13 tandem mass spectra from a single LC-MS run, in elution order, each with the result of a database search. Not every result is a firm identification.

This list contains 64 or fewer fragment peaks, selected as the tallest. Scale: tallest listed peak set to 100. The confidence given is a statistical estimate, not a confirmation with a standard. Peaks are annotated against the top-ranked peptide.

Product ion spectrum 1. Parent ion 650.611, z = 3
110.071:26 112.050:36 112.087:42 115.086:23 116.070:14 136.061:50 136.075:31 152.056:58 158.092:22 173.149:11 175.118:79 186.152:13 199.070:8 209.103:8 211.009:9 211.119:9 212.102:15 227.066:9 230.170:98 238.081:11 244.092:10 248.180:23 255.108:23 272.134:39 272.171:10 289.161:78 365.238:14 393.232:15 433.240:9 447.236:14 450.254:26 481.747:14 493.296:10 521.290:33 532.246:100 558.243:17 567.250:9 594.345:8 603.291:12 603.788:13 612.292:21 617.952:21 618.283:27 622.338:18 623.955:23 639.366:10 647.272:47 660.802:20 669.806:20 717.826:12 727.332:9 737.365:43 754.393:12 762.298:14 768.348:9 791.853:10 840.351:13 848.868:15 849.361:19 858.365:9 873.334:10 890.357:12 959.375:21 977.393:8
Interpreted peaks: imm R-NH3 = 112.087, imm Y = 136.075, y(1)-NH3 = 158.092, y(1) = 175.118, cleaved tag = 230.170, internal QD = 244.092, y(2)-NH3 = 272.134, y(2) = 289.161, a(1) = 365.238, b(1) = 393.232, b(6)(2+) = 447.236, b(2) = 450.254, b(7)-H3PO4(2+) = 481.747, a(3) = 493.296, b(3) = 521.290, y(5) = 532.246, y(10)-H3PO4(2+) = 558.243, a(4) = 594.345, b(9)-H3PO4(2+) = 603.291, b(9)-H3PO4(2+) 13C = 603.788, precursor-H3PO4(3+) = 617.952, precursor-H3PO4(3+) 13C = 618.283, b(4) = 622.338, y(6) = 647.272, b(10)-H3PO4(2+) = 660.802, b(12)-H3PO4(2+) = 717.826, b(5) = 737.365, y(7) = 762.298, y(8)-NH3 = 873.334, y(8) = 890.357, y(9)-H3PO4 = 959.375
Top candidate: [TMT6plex]-YGATDRS[Phospho]QDDGGENR (99%)
Share of listed intensity explained: 62% | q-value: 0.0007 | Protein match: RNA-binding protein 10 (RBM10, P98175) | Precursor neutral mass: 1948.811 Da

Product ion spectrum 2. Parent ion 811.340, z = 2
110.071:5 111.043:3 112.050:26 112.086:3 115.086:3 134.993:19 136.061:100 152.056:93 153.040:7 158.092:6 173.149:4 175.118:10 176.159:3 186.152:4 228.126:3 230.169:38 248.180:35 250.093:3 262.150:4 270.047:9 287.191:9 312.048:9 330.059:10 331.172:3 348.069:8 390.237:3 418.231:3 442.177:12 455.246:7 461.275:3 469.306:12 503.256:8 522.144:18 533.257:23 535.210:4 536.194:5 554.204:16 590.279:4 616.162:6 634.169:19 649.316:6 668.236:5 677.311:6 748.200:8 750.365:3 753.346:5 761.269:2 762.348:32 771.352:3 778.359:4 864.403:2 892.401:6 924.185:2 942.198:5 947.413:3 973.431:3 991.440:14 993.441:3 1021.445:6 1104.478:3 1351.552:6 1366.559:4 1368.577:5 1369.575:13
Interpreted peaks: imm R-NH3 = 112.086, y(1)-NH3 = 158.092, y(1) = 175.118, cleaved tag = 230.169, y(2) = 262.150, b(1) = 287.191, y(3)-H3PO4 = 331.172, a(2) = 390.237, b(2) = 418.231, y(5)-H3PO4 = 503.256, b(3) = 533.257, b(4) = 590.279, a(5) = 649.316, b(5) = 677.311, a(6) = 750.365, precursor-H3PO4(2+) = 762.348, b(6) = 778.359, a(7) = 864.403, b(7) = 892.401, y(10)-H3PO4 = 991.440, b(8) = 1021.445, b(9)-H2O = 1104.478
Top candidate: [TMT6plex]-GMDGSTNETAS[Phospho]SR (75%) or [TMT6plex]-GMDGSTNET[Phospho]ASSR (20%)
Protein match: RRP15-like protein (RRP15, Q9Y3B9) | Precursor neutral mass: 1620.665 Da

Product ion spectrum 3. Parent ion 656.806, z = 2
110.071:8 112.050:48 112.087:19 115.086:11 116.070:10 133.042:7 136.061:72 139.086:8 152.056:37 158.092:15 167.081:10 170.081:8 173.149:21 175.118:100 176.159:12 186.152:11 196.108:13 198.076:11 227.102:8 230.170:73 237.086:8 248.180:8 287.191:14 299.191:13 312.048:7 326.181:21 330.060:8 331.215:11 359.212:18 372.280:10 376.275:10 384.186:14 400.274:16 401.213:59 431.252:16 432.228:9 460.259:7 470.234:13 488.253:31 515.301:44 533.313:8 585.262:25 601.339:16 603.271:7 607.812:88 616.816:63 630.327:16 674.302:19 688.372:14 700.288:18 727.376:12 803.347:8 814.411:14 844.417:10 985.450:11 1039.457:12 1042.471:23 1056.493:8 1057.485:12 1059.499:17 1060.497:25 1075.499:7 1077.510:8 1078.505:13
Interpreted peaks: imm R-NH3 = 112.087, y(1)-NH3 = 158.092, y(1) = 175.118, cleaved tag = 230.170, a(1) = 331.215, b(1) = 359.212, y(3)-NH3 = 384.186, y(3) = 401.213, a(2) = 460.259, y(4)-H3PO4 = 470.234, b(2) = 488.253, b(3) = 601.339, precursor-H3PO4(2+) = 607.812, b(4) = 688.372, b(5)-H2O = 727.376, b(6)-H3PO4 = 814.411
Top candidate: [TMT6plex]-EEISGS[Phospho]PER (99%)
Share of listed intensity explained: 39% | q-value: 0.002 | Protein match: GON-4-like protein (GON4L, Q3T8J9) | Precursor neutral mass: 1311.597 Da

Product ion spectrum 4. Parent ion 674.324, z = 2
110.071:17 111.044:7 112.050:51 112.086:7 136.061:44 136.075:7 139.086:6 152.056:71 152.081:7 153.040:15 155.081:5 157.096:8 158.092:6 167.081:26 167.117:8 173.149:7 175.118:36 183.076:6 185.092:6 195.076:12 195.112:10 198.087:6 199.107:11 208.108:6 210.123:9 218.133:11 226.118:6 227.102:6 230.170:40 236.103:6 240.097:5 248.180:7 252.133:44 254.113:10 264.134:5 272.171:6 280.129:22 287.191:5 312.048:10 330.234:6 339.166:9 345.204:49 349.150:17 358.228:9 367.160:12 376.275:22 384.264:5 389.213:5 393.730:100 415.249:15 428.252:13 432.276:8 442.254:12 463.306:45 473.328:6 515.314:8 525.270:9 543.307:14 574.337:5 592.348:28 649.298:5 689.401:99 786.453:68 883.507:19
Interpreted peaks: b(2)-H3PO4 = 183.076, cleaved tag = 230.170, b(3)-H3PO4 = 280.129, b(4)-H3PO4 = 367.160, y(1) = 376.275, y(5)(2+) = 393.730, y(6)(2+) = 442.254, y(2) = 463.306, y(3)-H2O = 574.337, y(3) = 592.348, y(4) = 689.401, y(5) = 786.453, y(6) = 883.507
Top candidate: [Acetyl]-AS[Phospho]PSPPPESK[TMT6plex] (80%) or [Acetyl]-ASPS[Phospho]PPPESK[TMT6plex] (20%)
Protein match: Zinc finger protein 189 (ZNF189, O75820) | Precursor neutral mass: 1346.633 Da

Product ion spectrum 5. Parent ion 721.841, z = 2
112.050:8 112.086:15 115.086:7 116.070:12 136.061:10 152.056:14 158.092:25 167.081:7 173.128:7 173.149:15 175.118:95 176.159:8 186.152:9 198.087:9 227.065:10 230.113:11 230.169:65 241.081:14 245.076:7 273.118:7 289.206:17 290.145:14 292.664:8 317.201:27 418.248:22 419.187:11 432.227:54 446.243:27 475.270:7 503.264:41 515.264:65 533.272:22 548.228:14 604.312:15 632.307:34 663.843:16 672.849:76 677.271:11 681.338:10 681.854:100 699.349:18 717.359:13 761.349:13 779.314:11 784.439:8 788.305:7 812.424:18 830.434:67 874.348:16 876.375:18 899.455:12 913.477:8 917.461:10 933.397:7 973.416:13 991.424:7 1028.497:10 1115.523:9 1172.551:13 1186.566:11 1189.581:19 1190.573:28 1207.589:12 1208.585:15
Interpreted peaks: imm R-NH3 = 112.086, y(1)-NH3 = 158.092, y(1) = 175.118, internal TQ = 230.113, cleaved tag = 230.169, a(1) = 289.206, b(1) = 317.201, a(2) = 418.248, b(2) = 446.243, b(3)-H3PO4 = 515.264, precursor-H3PO4(2+) = 672.849, b(5)-H3PO4 = 699.349, b(5)-H2O = 779.314, y(7) = 830.434, y(8)-H3PO4 = 899.455, b(7)-H3PO4 = 913.477, y(9)-H3PO4 = 1028.497
Top candidate: [TMT6plex]-SES[Phospho]PSLTQER (98%)
Share of listed intensity explained: 44% | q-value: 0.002 | Protein match: Fanconi anemia group D2 protein (FANCD2, Q9BXW9) | Precursor neutral mass: 1441.667 Da

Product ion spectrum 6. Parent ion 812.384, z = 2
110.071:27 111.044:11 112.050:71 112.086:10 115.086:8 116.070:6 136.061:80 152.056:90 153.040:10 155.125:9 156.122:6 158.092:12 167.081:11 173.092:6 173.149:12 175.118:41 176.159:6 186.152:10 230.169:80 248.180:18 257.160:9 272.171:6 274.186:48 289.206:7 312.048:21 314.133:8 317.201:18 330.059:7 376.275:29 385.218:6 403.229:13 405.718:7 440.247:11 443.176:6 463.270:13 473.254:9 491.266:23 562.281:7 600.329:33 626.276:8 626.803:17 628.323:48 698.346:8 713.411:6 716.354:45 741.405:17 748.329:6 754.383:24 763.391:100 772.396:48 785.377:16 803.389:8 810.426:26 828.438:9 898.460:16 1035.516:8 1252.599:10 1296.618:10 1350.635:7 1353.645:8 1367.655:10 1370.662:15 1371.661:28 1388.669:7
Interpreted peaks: imm H = 110.071, imm R-NH3 = 112.086, y(1)-NH3 = 158.092, y(1) = 175.118, cleaved tag = 230.169, y(2)-NH3 = 257.160, y(2) = 274.186, a(1) = 289.206, internal PSE = 314.133, b(1) = 317.201, y(3)-H2O = 385.218, y(3) = 403.229, b(6)-H3PO4(2+) = 405.718, internal PSEE = 443.176, a(3) = 463.270, b(3)-H2O = 473.254, b(3) = 491.266, b(9)-H3PO4(2+) = 562.281, a(4) = 600.329, b(10)-H3PO4(2+) = 626.803, b(4) = 628.323, y(6)-H2O = 698.346, a(5) = 713.411, y(6) = 716.354, b(5) = 741.405, precursor-H3PO4(2+) = 763.391, y(7)-H3PO4 = 785.377, b(6)-H3PO4 = 810.426, y(8)-H3PO4 = 898.460, y(9)-H3PO4 = 1035.516, b(10)-H3PO4 = 1252.599
Top candidate: [TMT6plex]-SSSHLS[Phospho]PSEEVR (98%)
Share of listed intensity explained: 53% | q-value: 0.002 | Protein match: Protein TASOR 2 (TASOR2, Q5VWN6) | Precursor neutral mass: 1622.753 Da

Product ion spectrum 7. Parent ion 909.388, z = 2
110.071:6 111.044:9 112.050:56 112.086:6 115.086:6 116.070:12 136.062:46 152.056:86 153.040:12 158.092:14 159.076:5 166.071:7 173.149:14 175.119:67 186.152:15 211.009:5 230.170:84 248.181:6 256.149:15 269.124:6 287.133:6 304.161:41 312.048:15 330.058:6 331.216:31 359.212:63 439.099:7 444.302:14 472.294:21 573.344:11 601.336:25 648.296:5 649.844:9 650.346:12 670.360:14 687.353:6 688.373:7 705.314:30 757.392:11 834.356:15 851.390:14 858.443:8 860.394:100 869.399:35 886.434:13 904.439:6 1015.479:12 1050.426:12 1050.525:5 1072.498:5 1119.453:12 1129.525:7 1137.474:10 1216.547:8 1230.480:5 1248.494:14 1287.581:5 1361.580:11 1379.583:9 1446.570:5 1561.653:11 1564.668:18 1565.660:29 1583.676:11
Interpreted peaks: imm R-NH3 = 112.086, y(1)-NH3 = 158.092, internal SA = 159.076, y(1) = 175.119, cleaved tag = 230.170, y(2)-NH3 = 287.133, y(2) = 304.161, a(1) = 331.216, b(1) = 359.212, a(2) = 444.302, b(2) = 472.294, a(3) = 573.344, b(3) = 601.336, y(6) = 648.296, b(4)-H2O = 670.360, b(4) = 688.373, y(7) = 705.314, b(5)-H3PO4 = 757.392, y(8) = 834.356, precursor-H3PO4(2+) = 860.394, b(6)-H3PO4 = 886.434, b(7)-H3PO4 = 1015.479, b(8)-H3PO4 = 1072.498, y(11)-H3PO4 = 1119.453, b(9)-H3PO4 = 1129.525, b(10)-H3PO4 = 1216.547, y(12)-H3PO4 = 1248.494, b(11)-H3PO4 = 1287.581, y(13)-H3PO4 = 1361.580
Top candidate: [TMT6plex]-ELESS[Phospho]EEGGSAEER (55%) or [TMT6plex]-ELES[Phospho]SEEGGSAEER (40%)
Protein match: Protein Njmu-R1 (C17orf75, Q9HAS0) | Precursor neutral mass: 1816.761 Da

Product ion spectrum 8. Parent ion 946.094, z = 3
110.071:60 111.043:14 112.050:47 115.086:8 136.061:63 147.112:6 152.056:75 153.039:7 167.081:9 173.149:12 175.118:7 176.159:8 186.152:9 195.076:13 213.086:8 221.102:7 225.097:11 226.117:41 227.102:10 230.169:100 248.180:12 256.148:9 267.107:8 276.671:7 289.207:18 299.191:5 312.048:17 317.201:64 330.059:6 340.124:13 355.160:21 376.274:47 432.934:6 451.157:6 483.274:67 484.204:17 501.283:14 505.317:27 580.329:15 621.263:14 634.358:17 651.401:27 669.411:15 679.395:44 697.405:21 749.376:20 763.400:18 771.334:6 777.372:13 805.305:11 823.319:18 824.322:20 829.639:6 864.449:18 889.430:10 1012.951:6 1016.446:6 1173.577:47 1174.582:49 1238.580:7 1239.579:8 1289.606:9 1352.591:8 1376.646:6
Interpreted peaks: imm H = 110.071, cleaved tag = 230.169, a(1) = 289.207, b(1) = 317.201, internal HSD = 340.124, internal PQE = 355.160, y(1) = 376.274, b(3)-H3PO4 = 483.274, internal PQEE = 484.204, y(2) = 505.317, b(4)-H3PO4 = 580.329, internal PQEEH = 621.263, y(3) = 634.358, b(5)-H3PO4 = 679.395, a(5) = 749.376, y(4) = 763.400, b(5) = 777.372, y(5) = 864.449, y(8)-CH4SO = 1173.577, y(8)-CH4SO 13C = 1174.582
Top candidate: [TMT6plex]-SPS[Phospho]PVPQEEHSDPEM[Oxidation]TEEEK[TMT6plex] (90%) or [TMT6plex]-SPSPVPQEEHS[Phospho]DPEM[Oxidation]TEEEK[TMT6plex] (10%)
Share of listed intensity explained: 52% | Protein match: Arginine/serine-rich protein PNISR (PNISR, Q8TF01) | Precursor neutral mass: 2835.260 Da

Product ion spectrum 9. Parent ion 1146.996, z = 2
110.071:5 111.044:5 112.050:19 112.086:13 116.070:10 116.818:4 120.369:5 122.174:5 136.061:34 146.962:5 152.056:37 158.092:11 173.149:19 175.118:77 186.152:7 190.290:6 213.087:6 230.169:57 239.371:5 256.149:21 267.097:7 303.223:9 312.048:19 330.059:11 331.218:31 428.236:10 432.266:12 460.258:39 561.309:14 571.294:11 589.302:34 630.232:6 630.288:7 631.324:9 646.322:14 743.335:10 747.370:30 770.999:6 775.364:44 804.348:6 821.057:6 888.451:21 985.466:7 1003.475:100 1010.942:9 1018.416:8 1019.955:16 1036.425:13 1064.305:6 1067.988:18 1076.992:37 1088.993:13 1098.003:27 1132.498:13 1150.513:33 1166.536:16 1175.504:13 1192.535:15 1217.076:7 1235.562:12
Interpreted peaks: imm R-NH3 = 112.086, y(1)-NH3 = 158.092, y(1) = 175.118, cleaved tag = 230.169, a(1) = 303.223, b(1) = 331.218, y(3)-NH3 = 428.236, a(2) = 432.266, b(2) = 460.258, a(3) = 561.309, b(3)-H2O = 571.294, b(3) = 589.302, y(5) = 631.324, b(4) = 646.322, y(6)-NH3 = 743.335, a(5) = 747.370, b(5) = 775.364, b(6) = 888.451, b(7)-H2O = 985.466, b(7) = 1003.475, b(16)-H3PO4(2+) = 1010.942, precursor-H3PO4(2+) = 1098.003, b(8) = 1166.536, y(10)-H3PO4 = 1192.535, b(9)-H3PO4 = 1235.562
Top candidate: [TMT6plex]-TEEGEIDYS[Phospho]AEEGENRR (99%)
Share of listed intensity explained: 59% | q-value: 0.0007 | Protein match: Heterogeneous nuclear ribonucleoprotein L-like (HNRNPLL, Q8WVV9) | Precursor neutral mass: 2291.977 Da

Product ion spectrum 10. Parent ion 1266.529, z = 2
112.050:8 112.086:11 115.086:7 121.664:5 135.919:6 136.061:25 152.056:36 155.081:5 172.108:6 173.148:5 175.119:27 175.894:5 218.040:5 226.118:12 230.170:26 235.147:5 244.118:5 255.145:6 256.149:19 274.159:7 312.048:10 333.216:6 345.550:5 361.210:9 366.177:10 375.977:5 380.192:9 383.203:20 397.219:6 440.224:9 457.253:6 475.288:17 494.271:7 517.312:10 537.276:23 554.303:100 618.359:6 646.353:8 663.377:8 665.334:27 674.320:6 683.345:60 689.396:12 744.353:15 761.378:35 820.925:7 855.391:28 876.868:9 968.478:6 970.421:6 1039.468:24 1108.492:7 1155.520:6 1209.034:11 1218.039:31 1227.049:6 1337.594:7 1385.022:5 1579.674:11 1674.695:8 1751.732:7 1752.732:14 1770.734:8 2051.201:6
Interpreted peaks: imm R-NH3 = 112.086, internal PG = 155.081, y(1) = 175.119, internal PQ = 226.118, cleaved tag = 230.170, a(1) = 333.216, b(1) = 361.210, internal PGPQ = 380.192, y(3)-NH3 = 383.203, y(4)-NH3 = 440.224, y(4) = 457.253, b(2) = 517.312, y(5)-NH3 = 537.276, y(5) = 554.303, a(3) = 618.359, b(3) = 646.353, y(6)-H2O = 665.334, y(6) = 683.345, b(4)-NH3 = 744.353, b(4) = 761.378, y(8) = 855.391, y(9) = 970.421, b(6) = 1039.468, b(7)-H3PO4 = 1108.492, b(11)-H3PO4 = 1579.674, b(13)-H3PO4 = 1751.732
Top candidate: [TMT6plex]-MREDYDS[Phospho]VEQDGDEPGPQR (99%)
Share of listed intensity explained: 59% | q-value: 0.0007 | Protein match: RNA-binding protein 8A (RBM8A, Q9Y5S9) | Precursor neutral mass: 2531.043 Da

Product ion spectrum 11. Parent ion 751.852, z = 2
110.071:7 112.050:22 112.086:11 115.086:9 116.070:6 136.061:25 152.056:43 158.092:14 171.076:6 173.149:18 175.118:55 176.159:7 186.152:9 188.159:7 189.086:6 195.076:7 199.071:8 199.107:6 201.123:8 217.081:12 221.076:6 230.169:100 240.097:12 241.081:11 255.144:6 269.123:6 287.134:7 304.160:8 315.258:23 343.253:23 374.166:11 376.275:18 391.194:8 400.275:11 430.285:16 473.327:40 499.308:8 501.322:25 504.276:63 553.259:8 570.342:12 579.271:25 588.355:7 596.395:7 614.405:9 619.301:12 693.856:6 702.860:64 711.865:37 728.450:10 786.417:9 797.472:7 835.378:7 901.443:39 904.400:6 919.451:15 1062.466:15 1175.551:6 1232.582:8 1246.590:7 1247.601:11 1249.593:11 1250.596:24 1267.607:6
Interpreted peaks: imm R-NH3 = 112.086, y(1)-NH3 = 158.092, y(1) = 175.118, internal SE-CO = 189.086, internal SE-H2O = 199.071, internal IS = 201.123, internal SE = 217.081, cleaved tag = 230.169, y(2)-NH3 = 287.134, y(2) = 304.160, a(1) = 315.258, b(1) = 343.253, y(3)-NH3 = 374.166, y(3) = 391.194, b(2) = 430.285, a(3) = 473.327, b(3) = 501.322, y(4) = 504.276, b(4)-H3PO4 = 570.342, y(5) = 619.301, precursor-H3PO4(2+) = 702.860, b(6)-H3PO4 = 786.417, y(7) = 835.378, b(7)-H3PO4 = 901.443, y(8)-H3PO4 = 904.400, y(10)-H3PO4 = 1062.466
Top candidate: [TMT6plex]-LSAS[Phospho]SEDISER (75%) or [TMT6plex]-LSASS[Phospho]EDISER (25%)
Protein match: Mitogen-activated protein kinase kinase kinase 1 (MAP3K1, Q13233) | Precursor neutral mass: 1501.689 Da

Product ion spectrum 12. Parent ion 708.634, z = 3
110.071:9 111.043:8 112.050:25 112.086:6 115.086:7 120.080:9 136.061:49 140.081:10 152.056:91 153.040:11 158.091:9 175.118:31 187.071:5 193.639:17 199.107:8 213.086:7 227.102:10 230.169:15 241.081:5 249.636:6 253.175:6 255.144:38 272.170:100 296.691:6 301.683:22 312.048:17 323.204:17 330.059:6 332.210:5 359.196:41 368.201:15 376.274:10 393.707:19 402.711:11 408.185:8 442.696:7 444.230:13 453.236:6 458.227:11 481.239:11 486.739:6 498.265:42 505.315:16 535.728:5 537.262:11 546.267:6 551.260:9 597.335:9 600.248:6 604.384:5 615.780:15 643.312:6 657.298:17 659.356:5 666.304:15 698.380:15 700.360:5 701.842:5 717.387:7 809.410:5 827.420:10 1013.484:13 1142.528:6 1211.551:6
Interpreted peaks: imm R-NH3 = 112.086, imm F = 120.080, y(1)-NH3 = 158.091, y(1) = 175.118, internal EG = 187.071, b(1)(2+) = 193.639, internal PE-CO = 199.107, internal PE = 227.102, cleaved tag = 230.169, y(4)(2+) = 249.636, y(2)-NH3 = 255.144, y(2) = 272.170, b(3)-H3PO4(2+) = 301.683, b(4)-H3PO4(2+) = 359.196, b(4)(2+) = 408.185, b(5)-H3PO4(2+) = 442.696, y(4)-NH3 = 481.239, y(4) = 498.265, b(7)-H3PO4(2+) = 535.728, y(5) = 597.335, b(8)-H3PO4(2+) = 600.248, y(6) = 698.380, b(4)-H3PO4 = 717.387, y(7)-H2O = 809.410, y(7) = 827.420, y(9) = 1013.484, y(10) = 1142.528, y(11)-H3PO4 = 1211.551
Top candidate: [TMT6plex]-RFS[Phospho]DS[Phospho]EGEETVPEPR (99%)
Share of listed intensity explained: 49% | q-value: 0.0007 | Protein match: Battenin (CLN3, Q13286) | Precursor neutral mass: 2122.880 Da

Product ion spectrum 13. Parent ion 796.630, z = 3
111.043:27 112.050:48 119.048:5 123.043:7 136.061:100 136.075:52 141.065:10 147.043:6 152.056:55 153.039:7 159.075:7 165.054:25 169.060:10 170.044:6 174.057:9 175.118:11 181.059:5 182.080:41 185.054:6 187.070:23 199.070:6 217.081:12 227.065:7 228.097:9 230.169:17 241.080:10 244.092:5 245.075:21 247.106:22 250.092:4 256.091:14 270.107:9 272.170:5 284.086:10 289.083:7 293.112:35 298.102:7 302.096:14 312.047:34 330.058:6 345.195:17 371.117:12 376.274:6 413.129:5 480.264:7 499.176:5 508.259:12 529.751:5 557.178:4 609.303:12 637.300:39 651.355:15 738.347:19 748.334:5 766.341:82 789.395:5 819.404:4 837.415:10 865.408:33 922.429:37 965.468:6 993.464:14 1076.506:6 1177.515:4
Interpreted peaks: imm Y = 136.075, y(1) = 182.080, cleaved tag = 230.169, internal GAD = 244.092, internal DGE-H2O = 284.086, y(2)-H2O = 293.112, internal DGE = 302.096, b(1) = 345.195, a(2) = 480.264, b(2) = 508.259, a(3) = 609.303, b(3) = 637.300, a(4) = 738.347, b(4)-H2O = 748.334, b(4) = 766.341, a(5) = 837.415, b(5) = 865.408, b(6) = 922.429, a(7) = 965.468, b(7) = 993.464, b(9)-H3PO4 = 1177.515
Top candidate: [TMT6plex]-DYEEVGADS[Phospho]ADGEDEGEEY (99%)
Share of listed intensity explained: 44% | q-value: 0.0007 | Protein match: Tubulin alpha-1C chain (TUBA1C, Q9BQE3) | Precursor neutral mass: 2386.868 Da

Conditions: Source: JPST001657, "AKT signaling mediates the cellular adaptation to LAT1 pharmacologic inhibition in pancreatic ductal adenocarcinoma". Species: Homo sapiens. Digestion was done with trypsin. Acquired on Q Exactive.